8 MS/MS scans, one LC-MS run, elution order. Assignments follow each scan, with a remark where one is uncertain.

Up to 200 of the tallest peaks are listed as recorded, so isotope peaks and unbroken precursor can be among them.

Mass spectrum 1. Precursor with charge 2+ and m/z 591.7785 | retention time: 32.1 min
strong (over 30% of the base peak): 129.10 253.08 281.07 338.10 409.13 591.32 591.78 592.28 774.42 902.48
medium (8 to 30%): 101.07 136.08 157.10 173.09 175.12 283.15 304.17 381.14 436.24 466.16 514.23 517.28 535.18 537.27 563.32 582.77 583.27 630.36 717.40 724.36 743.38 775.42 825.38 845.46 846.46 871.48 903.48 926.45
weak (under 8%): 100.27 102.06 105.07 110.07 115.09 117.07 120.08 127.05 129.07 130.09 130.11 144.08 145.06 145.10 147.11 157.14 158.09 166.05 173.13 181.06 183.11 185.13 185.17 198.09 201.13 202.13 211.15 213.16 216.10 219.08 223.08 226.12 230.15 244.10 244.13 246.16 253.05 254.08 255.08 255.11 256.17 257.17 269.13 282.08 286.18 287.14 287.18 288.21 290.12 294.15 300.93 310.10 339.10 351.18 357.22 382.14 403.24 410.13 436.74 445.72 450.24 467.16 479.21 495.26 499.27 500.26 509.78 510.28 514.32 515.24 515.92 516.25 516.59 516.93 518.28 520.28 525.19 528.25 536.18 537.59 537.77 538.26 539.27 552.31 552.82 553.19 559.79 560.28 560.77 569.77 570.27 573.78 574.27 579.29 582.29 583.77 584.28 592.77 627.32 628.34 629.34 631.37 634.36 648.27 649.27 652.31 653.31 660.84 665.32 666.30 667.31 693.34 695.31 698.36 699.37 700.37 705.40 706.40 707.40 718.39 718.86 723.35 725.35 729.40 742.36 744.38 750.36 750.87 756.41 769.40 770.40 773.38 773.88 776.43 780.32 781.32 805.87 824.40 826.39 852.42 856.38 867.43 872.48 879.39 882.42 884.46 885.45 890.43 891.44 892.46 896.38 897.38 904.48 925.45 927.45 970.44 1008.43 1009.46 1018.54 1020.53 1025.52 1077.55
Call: C[Pyro-carbamidomethyl]HGAGSINVER (75%); else something else (25%)
Peak labels: 591.78 is p²⁺, 281.07 is b2, 902.48 is y9, 253.08 is a2, 338.10 is b3, 774.42 is y7, 592.28 is p²⁺+i, 409.13 is b4, 175.12 is y1, 845.46 is y8, 903.48 is y9+i, 381.14 is a4, 582.77 is p-H2O²⁺, 517.28 is y4, 717.40 is y6, 775.42 is y7+i, 466.16 is b5, 630.36 is y5, 583.27 is p-H2O²⁺+i, 101.07 is int. GA-CO, 535.18 is b6-H2O, 304.17 is y2, 846.46 is y8+i, 553.19 is b6, 145.06 is int. GS, 339.10 is b3+i, 254.08 is a2+i, 403.24 is y3, 648.27 is b7-H2O, 780.32 is b8, 282.08 is b2+i, 117.07 is int. GS-CO, 110.07 is imm(H), 592.77 is p²⁺+2i, 201.13 is int. SI, 879.39 is b9, 310.10 is a3, 518.28 is y4+i, 127.05 is int. GS-H2O, 583.77 is p-H2O²⁺+2i, 173.13 is int. SI-CO, 382.14 is a4+i, 520.28 is y10²⁺, 467.16 is b5+i, 631.37 is y5+i, 216.10 is int. AGS, 536.18 is b6-H2O+i, 781.32 is b8+i, 756.41 is y7-H2O, 1008.43 is b10, 525.19 is a6, 649.27 is b7-H2O+i, 287.14 is y2-NH3, 776.43 is y7+2i, 129.07 is int. GA, 158.09 is y1-NH3, 102.06 is imm(E), 198.09 is int. AGS-H2O, 202.13 is int. SI+i, 904.48 is y9+2i, 499.27 is y4-H2O, 183.11 is int. SI-H2O

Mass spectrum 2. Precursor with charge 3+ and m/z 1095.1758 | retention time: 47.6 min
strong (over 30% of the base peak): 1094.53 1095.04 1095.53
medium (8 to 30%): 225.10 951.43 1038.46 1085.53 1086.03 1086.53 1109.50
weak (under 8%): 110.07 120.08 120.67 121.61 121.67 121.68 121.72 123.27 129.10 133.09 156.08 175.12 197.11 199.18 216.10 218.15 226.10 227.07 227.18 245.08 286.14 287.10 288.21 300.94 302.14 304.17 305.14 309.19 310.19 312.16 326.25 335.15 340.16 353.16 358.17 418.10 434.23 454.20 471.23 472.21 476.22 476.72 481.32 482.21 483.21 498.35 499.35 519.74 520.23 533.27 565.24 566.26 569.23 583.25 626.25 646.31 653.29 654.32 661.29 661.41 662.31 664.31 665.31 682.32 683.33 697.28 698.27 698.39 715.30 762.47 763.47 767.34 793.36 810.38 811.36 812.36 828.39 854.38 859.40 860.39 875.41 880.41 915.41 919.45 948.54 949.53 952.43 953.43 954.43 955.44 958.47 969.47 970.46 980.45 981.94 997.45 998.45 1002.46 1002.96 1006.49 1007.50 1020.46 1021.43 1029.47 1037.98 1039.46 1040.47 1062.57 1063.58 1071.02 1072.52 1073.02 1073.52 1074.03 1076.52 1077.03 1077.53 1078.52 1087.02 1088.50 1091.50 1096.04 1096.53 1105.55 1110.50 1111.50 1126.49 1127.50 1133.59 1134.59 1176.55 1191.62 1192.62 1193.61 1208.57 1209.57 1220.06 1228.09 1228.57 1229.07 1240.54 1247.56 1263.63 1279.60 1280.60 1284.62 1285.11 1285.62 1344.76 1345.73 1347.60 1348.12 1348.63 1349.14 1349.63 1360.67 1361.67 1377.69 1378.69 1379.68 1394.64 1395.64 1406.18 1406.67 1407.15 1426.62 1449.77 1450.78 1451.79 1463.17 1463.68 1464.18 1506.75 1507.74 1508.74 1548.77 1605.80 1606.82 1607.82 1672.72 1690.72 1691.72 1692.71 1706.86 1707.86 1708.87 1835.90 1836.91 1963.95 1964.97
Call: EDINN[Deamidated]GAISMNGEKVESVDAVASPSNSFDER isolated at M+1 (90%)
Peak labels: 1109.50 is y10, 951.43 is y8, 1038.46 is y9, 1110.50 is y10+i, 952.43 is y8+i, 811.36 is b8-NH3, 175.12 is y1, 1039.46 is y9+i, 304.17 is y2, 1208.57 is y11, 245.08 is b2, 1394.64 is y13, 812.36 is b8-NH3+i, 697.28 is b7-H2O, 1111.50 is y10+2i, 953.43 is y8+2i, 715.30 is b7, 1209.57 is y11+i, 1284.62 is y24²⁺, 1040.47 is y9+2i, 1395.64 is y13+i, 476.22 is y8²⁺, 286.14 is int. VDA, 1463.68 is y28²⁺+i, 120.08 is imm(F), 626.25 is b6-H2O, 1002.46 is b19²⁺, 954.43 is y8+3i, 828.39 is b8, 854.38 is y7, 476.72 is y8²⁺+i, 810.38 is b8-H2O, 519.74 is y9²⁺, 454.20 is b4-H2O, 1002.96 is b19²⁺+i, 1029.47 is b20-NH3²⁺, 1463.17 is y28²⁺, 227.07 is b2-H2O, 653.29 is y5, 1464.18 is y28²⁺+2i, 1020.46 is y9-H2O, 1285.11 is y24²⁺+i, 767.34 is y6, 1021.43 is y9-NH3, 520.23 is y9²⁺+i, 472.21 is b4, 698.27 is b7-NH3, 287.10 is int. NN[Deamidated]G, 1285.62 is y24²⁺+2i, 358.17 is b3, 340.16 is b3-H2O, 1037.98 is b20²⁺, 915.41 is b9, 302.14 is int. SVD, 569.23 is b5-H2O

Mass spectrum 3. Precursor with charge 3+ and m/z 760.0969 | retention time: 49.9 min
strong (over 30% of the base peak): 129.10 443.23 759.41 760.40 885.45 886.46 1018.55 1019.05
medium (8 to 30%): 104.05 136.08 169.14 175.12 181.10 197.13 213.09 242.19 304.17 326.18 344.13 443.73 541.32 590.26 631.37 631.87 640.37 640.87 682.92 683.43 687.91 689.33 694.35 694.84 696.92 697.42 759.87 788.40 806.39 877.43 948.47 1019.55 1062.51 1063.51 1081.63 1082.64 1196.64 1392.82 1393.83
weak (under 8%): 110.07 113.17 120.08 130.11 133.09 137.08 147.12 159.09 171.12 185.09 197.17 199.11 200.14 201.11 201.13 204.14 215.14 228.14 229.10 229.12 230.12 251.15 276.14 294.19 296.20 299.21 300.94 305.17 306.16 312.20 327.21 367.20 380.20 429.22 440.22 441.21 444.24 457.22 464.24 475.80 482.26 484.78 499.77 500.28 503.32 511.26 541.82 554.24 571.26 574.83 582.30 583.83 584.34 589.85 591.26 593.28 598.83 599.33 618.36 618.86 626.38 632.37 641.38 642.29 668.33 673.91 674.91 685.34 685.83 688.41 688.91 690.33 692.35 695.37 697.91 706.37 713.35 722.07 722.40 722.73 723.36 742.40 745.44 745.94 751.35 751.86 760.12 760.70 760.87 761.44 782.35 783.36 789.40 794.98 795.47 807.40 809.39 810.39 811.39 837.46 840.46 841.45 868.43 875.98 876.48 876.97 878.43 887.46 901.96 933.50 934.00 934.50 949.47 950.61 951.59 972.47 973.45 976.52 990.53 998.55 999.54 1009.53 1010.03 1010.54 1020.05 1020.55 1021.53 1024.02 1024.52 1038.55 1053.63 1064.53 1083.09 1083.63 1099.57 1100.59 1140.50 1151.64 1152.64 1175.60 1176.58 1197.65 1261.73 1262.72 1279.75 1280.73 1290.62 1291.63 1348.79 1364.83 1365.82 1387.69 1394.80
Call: IKGIDRPGLMPTLPVVGNDER isolated at M+1 (99%)
Peak labels: 885.45 is y8, 1019.05 is y19²⁺+i, 1018.55 is y19²⁺, 886.46 is y8+i, 443.23 is y8²⁺, 689.33 is y6, 1019.55 is y19²⁺+2i, 304.17 is y2, 590.26 is y5, 640.37 is b12²⁺, 696.92 is b13²⁺, 1081.63 is b10, 443.73 is y8²⁺+i, 169.14 is int. PV-CO, 631.37 is b12-H2O²⁺, 197.13 is int. PV, 640.87 is b12²⁺+i, 1392.82 is b13, 1082.64 is b10+i, 1196.64 is y11, 242.19 is b2, 175.12 is y1, 541.32 is b10²⁺, 683.43 is b6, 697.42 is b13²⁺+i, 788.40 is y7, 181.10 is int. PT-H2O, 687.91 is b13-H2O²⁺, 104.05 is imm(M), 1393.83 is b13+i, 631.87 is b12-H2O²⁺+i, 887.46 is y8+2i, 690.33 is y6+i, 294.19 is int. PTL-H2O, 1197.65 is y11+i, 541.82 is b10²⁺+i, 688.41 is b13-H2O²⁺+i, 1279.75 is b12, 1020.05 is y19²⁺+3i, 998.55 is y9, 499.77 is y9²⁺, 199.11 is int. PT, 697.91 is b13²⁺+2i, 598.83 is y11²⁺, 1364.83 is a13, 933.50 is y17²⁺, 722.07 is y20³⁺, 582.30 is int. PVVGND, 688.91 is b13-H2O²⁺+2i, 591.26 is y5+i, 312.20 is int. PTL, 789.40 is y7+i, 589.85 is b11²⁺, 641.38 is b12²⁺+2i, 876.48 is y16²⁺+i, 875.98 is y16²⁺, 1053.63 is a10, 444.24 is y8²⁺+2i, 722.40 is y20³⁺+i, 934.00 is y17²⁺+i, 632.37 is b12-H2O²⁺+2i, 296.20 is int. PVV, 1261.73 is b12-H2O, 201.13 is int. ID-CO, 500.28 is y9²⁺+i, 171.12 is int. GI, 745.44 is b14²⁺, 299.21 is b3, 722.73 is y20³⁺+2i, 215.14 is int. TL, 305.17 is y2+i, 475.80 is b9²⁺, 795.47 is b15²⁺+i, 934.50 is y17²⁺+2i, 868.43 is y8-NH3, 876.97 is y16²⁺+2i, 745.94 is b14²⁺+i, 794.98 is b15²⁺, 229.12 is int. ID, 1262.72 is b12-NH3

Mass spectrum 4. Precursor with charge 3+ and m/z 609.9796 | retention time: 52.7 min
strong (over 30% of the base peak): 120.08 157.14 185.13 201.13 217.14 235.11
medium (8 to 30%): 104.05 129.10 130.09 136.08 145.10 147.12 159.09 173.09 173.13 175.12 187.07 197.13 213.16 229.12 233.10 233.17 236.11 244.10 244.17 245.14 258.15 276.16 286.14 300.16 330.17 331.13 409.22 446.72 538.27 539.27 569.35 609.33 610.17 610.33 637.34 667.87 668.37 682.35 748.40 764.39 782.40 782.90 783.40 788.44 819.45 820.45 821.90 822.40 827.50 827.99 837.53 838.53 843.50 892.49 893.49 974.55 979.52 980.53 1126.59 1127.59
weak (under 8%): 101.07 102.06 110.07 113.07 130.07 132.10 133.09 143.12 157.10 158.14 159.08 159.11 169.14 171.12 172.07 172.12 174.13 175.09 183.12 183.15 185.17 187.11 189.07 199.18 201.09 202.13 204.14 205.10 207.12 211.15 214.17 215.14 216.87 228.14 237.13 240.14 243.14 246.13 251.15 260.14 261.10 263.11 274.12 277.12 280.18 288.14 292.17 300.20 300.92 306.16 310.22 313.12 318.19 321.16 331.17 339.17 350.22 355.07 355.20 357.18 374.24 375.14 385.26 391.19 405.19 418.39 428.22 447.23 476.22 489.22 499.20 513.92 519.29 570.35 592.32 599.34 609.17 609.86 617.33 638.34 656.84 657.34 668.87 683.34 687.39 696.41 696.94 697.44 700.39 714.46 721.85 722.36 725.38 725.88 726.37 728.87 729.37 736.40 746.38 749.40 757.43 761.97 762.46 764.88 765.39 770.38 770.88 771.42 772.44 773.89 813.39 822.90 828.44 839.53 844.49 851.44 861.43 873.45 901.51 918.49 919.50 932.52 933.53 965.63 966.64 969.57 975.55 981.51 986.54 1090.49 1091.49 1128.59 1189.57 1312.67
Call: ALDAGSWFSPIYKDEK isolated at M+1 (99%)
Peak labels: 157.14 is a2, 120.08 is imm(F), 185.13 is b2, 129.10 is y1-H2O, 892.49 is y7, 979.52 is y8, 159.09 is imm(W), 300.16 is b3, 1126.59 is y9, 276.16 is y2, 147.12 is y1, 258.15 is y2-H2O, 821.90 is y14²⁺, 822.40 is y14²⁺+i, 893.49 is y7+i, 980.53 is y8+i, 136.08 is imm(Y), 764.39 is y13²⁺, 682.35 is y5, 331.13 is int. DAGS, 130.09 is y1-NH3, 244.10 is int. DAG, 728.87 is y12²⁺, 519.29 is y4, 158.14 is a2+i, 822.90 is y14²⁺+2i, 1312.67 is y10, 391.19 is y3, 729.37 is y12²⁺+i, 260.14 is y4²⁺, 357.18 is int. LDAG, 813.39 is y14-NH3²⁺, 656.84 is y10²⁺, 102.06 is imm(E), 683.34 is y5+i, 428.22 is b5, 617.33 is int. PIYKD, 657.34 is y10²⁺+i

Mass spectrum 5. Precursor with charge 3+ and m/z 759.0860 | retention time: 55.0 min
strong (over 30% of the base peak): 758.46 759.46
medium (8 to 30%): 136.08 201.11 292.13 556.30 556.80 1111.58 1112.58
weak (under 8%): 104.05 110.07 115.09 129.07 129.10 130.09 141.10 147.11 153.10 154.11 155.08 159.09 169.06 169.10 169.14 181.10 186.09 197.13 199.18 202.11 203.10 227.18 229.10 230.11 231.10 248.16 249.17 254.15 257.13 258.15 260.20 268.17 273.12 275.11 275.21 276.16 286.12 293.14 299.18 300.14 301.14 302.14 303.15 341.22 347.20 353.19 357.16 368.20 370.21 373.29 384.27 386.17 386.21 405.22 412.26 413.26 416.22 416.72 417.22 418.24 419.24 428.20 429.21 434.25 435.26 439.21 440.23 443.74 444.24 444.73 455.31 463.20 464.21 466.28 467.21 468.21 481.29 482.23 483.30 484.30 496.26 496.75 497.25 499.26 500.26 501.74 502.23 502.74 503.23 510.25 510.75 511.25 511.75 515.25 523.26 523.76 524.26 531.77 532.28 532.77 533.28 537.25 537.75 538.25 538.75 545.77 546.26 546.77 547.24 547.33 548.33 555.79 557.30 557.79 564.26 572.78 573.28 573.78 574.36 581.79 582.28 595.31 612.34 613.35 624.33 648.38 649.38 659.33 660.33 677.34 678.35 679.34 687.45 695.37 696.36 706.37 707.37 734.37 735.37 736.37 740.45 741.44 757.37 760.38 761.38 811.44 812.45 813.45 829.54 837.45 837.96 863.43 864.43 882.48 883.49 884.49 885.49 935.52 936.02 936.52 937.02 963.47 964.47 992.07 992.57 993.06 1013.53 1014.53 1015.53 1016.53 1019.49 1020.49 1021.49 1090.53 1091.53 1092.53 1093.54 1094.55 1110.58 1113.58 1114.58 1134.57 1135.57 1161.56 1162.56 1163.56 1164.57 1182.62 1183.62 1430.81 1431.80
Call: YQIPVGWTTDVNAAALGEIKK isolated at M+1 (70%); else something else (30%)
Peak labels: 292.13 is b2, 136.08 is imm(Y), 935.52 is y18²⁺, 936.02 is y18²⁺+i, 1162.56 is b10+i, 1163.56 is b10+2i, 147.11 is y1, 129.10 is y1-H2O, 936.52 is y18²⁺+2i, 1161.56 is b10, 293.14 is b2+i, 275.11 is b2-NH3, 405.22 is b3, 1164.57 is b10+3i, 992.57 is y19²⁺+i, 159.09 is imm(W), 992.07 is y19²⁺, 837.45 is y16²⁺, 548.33 is y11-H2O²⁺, 130.09 is y1-NH3, 837.96 is y16²⁺+i, 574.36 is y5, 1430.81 is y14, 993.06 is y19²⁺+2i, 275.21 is y2, 687.45 is y6, 937.02 is y18²⁺+3i, 829.54 is y8, 1431.80 is y14+i

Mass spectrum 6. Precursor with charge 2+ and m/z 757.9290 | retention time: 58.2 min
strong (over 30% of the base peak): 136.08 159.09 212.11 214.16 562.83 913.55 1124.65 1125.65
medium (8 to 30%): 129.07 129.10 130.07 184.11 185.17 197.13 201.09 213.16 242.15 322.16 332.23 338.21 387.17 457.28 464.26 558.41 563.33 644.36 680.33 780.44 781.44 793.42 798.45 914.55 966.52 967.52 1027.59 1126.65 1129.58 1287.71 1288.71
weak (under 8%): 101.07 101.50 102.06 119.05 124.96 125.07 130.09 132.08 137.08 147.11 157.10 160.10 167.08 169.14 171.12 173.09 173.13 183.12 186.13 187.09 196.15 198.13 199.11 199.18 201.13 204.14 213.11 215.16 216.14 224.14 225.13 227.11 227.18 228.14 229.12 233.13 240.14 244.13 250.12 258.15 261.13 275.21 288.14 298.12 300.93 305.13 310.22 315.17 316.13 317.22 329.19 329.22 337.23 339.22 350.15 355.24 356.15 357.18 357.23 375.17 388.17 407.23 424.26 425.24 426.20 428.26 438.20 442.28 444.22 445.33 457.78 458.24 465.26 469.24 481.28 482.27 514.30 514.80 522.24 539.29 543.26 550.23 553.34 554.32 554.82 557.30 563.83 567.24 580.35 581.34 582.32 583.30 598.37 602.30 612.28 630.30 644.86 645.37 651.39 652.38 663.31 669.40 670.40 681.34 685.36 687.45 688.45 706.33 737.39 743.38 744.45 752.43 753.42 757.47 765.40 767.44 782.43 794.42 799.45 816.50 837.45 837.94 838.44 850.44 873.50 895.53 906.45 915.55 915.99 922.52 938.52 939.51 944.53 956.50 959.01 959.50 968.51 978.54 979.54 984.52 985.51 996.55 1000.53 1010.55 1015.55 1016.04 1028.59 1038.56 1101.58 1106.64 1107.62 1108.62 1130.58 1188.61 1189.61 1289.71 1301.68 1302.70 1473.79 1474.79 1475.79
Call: VLIDEAEWLQIGK isolated at M+1 (65%); else something else (35%)
Peak labels: 159.09 is imm(W), 213.16 is b2, 185.17 is a2, 129.10 is y1-H2O, 464.26 is y8-NH3²⁺, 147.11 is y1, 160.10 is imm(W)+i, 204.14 is y2, 186.13 is y2-H2O, 1188.61 is y10, 101.07 is imm(Q), 1189.61 is y10+i, 428.26 is y4-NH3, 1302.70 is y11+i, 130.09 is y1-NH3, 1301.68 is y11, 102.06 is imm(E), 944.53 is y8, 317.22 is y3, 744.45 is y6

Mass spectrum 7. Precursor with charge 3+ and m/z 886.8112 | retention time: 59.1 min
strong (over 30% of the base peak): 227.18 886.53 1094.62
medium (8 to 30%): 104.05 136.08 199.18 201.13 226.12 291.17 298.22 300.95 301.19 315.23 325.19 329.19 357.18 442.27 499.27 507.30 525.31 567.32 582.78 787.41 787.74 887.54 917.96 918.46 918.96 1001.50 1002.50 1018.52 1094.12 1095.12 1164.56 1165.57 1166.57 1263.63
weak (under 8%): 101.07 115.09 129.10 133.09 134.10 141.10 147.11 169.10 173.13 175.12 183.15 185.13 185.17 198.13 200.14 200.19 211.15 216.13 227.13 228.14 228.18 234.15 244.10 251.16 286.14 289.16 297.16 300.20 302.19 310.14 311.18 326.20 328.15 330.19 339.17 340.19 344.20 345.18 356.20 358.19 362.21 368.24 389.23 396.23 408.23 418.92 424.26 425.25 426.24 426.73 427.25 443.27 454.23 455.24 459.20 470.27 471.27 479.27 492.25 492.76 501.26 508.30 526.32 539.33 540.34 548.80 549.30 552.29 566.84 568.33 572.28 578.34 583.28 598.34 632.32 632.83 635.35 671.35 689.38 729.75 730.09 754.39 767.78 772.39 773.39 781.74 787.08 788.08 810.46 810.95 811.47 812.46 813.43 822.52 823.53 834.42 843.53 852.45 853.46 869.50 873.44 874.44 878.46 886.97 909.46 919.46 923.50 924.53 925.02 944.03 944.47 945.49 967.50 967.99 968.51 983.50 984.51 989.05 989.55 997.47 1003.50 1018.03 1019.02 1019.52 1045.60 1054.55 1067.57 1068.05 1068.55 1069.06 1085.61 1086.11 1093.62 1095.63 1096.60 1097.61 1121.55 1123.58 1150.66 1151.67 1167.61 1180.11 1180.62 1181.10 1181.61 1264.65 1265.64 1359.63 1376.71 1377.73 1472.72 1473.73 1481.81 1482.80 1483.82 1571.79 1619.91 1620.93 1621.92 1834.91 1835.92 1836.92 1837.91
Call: IIAPQVTVPTEMLVYGATC[Carbamidomethyl]IHQSK isolated at M+2 (98%)
Peak labels: 227.18 is b2, 199.18 is a2, 1001.50 is y9, 1164.56 is y10, 918.46 is y16²⁺+i, 1165.57 is y10+i, 325.19 is int. PQV, 917.96 is y16²⁺, 1002.50 is y9+i, 918.96 is y16²⁺+2i, 1263.63 is y11, 499.27 is y4, 298.22 is b3, 329.19 is int. QVT, 104.05 is imm(M), 1166.57 is y10+2i, 525.31 is int. PQVTV, 582.78 is y10²⁺, 136.08 is imm(Y), 1180.62 is y21²⁺+i, 426.24 is int. PQVT, 944.47 is y8, 671.35 is int. PTEMLV, 300.20 is int. VTV, 873.44 is y7, 1835.92 is y16+i, 583.28 is y10²⁺+i, 919.46 is y16²⁺+3i, 772.39 is y6, 1834.91 is y16, 572.28 is int. PTEML, 101.07 is imm(Q), 234.15 is y2, 328.15 is int. PTE, 1003.50 is y9+2i, 362.21 is y3, 822.52 is b8, 874.44 is y7+i, 297.16 is int. APQ, 459.20 is int. PTEM, 200.19 is a2+i, 396.23 is int. APQV, 228.18 is b2+i, 773.39 is y6+i, 147.11 is y1, 1180.11 is y21²⁺, 823.53 is b8+i, 427.25 is int. PQVT+i, 129.10 is y1-H2O, 1018.03 is y18²⁺, 632.32 is y11²⁺, 311.18 is int. QVT-H2O, 345.18 is y3-NH3, 1376.71 is y12, 632.83 is y11²⁺+i, 754.39 is y13²⁺, 967.50 is y17²⁺, 1836.92 is y16+2i, 326.20 is int. PQV+i, 310.14 is int. PTE-H2O, 330.19 is int. QVT+i, 1837.91 is y16+3i, 344.20 is y3-H2O

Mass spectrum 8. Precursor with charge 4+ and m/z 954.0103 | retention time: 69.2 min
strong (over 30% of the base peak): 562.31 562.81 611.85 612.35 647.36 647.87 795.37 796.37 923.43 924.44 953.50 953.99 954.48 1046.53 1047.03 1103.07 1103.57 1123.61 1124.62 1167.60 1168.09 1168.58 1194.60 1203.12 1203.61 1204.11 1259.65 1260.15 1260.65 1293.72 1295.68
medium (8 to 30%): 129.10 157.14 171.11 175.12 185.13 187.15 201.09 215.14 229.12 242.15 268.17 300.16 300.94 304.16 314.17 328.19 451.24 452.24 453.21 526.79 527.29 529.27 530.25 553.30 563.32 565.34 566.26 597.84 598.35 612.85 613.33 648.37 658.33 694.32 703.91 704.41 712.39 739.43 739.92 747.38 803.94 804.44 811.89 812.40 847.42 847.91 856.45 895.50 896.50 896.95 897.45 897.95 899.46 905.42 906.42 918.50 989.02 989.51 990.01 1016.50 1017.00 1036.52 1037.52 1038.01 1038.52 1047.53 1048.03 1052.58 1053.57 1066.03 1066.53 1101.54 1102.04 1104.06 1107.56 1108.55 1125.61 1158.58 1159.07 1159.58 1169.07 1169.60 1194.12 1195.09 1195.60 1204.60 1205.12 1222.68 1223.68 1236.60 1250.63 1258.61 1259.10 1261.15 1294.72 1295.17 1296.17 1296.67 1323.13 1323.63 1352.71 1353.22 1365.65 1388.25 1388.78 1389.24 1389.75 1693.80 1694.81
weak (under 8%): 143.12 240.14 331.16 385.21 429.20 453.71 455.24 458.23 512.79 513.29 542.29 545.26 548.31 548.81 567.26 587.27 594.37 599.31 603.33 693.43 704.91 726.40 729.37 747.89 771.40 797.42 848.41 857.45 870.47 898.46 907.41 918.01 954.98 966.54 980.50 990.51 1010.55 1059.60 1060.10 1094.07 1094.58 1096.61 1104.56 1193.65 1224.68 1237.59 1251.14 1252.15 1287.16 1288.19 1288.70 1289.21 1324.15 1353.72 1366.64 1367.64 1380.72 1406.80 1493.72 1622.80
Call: LDVSDKPTPVAVAIAELDALVAEKEEAIQTQDFER isolated at M+2 (99%)
Peak labels: 647.36 is b13²⁺, 562.31 is b11²⁺, 611.85 is b12²⁺, 795.37 is y6, 1203.12 is y21²⁺, 1168.09 is y20²⁺+i, 923.43 is y7, 647.87 is b13²⁺+i, 1167.60 is y20²⁺, 1260.15 is y22²⁺+i, 1047.03 is y18²⁺+i, 1123.61 is b11, 1046.53 is y18²⁺, 562.81 is b11²⁺+i, 1259.65 is y22²⁺, 1168.58 is y20²⁺+2i, 1295.68 is y23²⁺+i, 953.50 is p⁴⁺, 612.35 is b12²⁺+i, 1103.07 is y19²⁺, 1293.72 is b13, 1260.65 is y22²⁺+2i, 1103.57 is y19²⁺+i, 924.44 is y7+i, 1124.62 is b11+i, 1194.60 is y21-NH3²⁺, 796.37 is y6+i, 1047.53 is y18²⁺+2i, 897.45 is y15²⁺+i, 694.32 is y5, 703.91 is b14²⁺, 989.51 is y17²⁺+i, 1104.06 is y19²⁺+2i, 451.24 is y3, 896.95 is y15²⁺, 1036.52 is y8, 566.26 is y4, 526.79 is b10²⁺, 739.43 is b15²⁺, 1107.56 is y9, 1037.52 is y8+i, 989.02 is y17²⁺, 1294.72 is b13+i, 175.12 is y1, 229.12 is b2, 648.37 is b13²⁺+2i, 1388.78 is b14-H2O, 1295.17 is y23²⁺, 1222.68 is b12, 1194.12 is y21-H2O²⁺, 1261.15 is y22²⁺+3i, 704.41 is b14²⁺+i, 847.42 is y14²⁺, 1052.58 is b10, 803.94 is b16²⁺, 906.42 is y7-NH3, 530.25 is b5, 185.13 is int. AI, 1048.03 is y18²⁺+3i, 1038.52 is y8+2i, 612.85 is b12²⁺+2i, 1223.68 is b12+i, 811.89 is y13²⁺, 1365.65 is y11, 563.32 is b11²⁺+2i, 856.45 is b8, 157.14 is int. AI-CO, 242.15 is int. IQ, 1108.55 is y9+i, 1125.61 is b11+2i, 1159.58 is y20-H2O²⁺+2i, 1388.25 is b27²⁺, 201.09 is int. AE, 565.34 is int. PTPVAV, 171.11 is int. VA, 453.21 is y7-H2O²⁺, 553.30 is b11-H2O²⁺, 314.17 is int. IAE, 328.19 is b3, 747.38 is y12²⁺, 268.17 is int. PVA, 1158.58 is y20-H2O²⁺, 1159.07 is y20-H2O²⁺+i, 527.29 is b10²⁺+i, 804.44 is b16²⁺+i, 304.16 is y2, 905.42 is y7-H2O, 1236.60 is y10, 897.95 is y15²⁺+2i, 812.40 is y13²⁺+i, 300.16 is int. LDA, 1250.63 is y22-H2O²⁺, 452.24 is y3+i, 1251.14 is y22-H2O²⁺+i, 1288.70 is b25²⁺+i, 1493.72 is y12, 1237.59 is y10+i, 429.20 is int. AELD, 458.23 is int. AEKE, 1059.60 is b21²⁺, 1366.64 is y11+i, 1094.07 is y19-H2O²⁺, 1094.58 is y19-H2O²⁺+i, 1104.56 is y19²⁺+3i, 1288.19 is b25²⁺, 1289.21 is b25²⁺+2i, 453.71 is y7-H2O²⁺+i, 1060.10 is b21²⁺+i, 704.91 is b14²⁺+2i, 385.21 is int. AIAE, 918.01 is b18²⁺, 603.33 is b12-NH3²⁺, 1224.68 is b12+2i, 1367.64 is y11+2i, 331.16 is int. SDK, 1406.80 is b14, 980.50 is y17-NH3²⁺, 143.12 is int. VA-CO, 1622.80 is y13, 567.26 is y4+i

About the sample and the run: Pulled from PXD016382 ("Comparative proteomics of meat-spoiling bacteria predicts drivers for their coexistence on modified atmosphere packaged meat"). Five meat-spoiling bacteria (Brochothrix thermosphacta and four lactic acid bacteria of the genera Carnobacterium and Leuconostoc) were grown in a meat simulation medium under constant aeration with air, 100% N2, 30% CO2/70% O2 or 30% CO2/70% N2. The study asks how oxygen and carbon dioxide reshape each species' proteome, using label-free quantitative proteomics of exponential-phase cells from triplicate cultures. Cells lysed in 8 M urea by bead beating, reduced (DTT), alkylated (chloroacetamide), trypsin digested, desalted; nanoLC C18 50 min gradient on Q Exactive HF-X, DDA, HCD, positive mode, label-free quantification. The sample: material: bacterial cells; medium: meat simulation medium; time: exponential growth phase. Enzyme: trypsin. Measured on Q Exactive HF-X (HCD).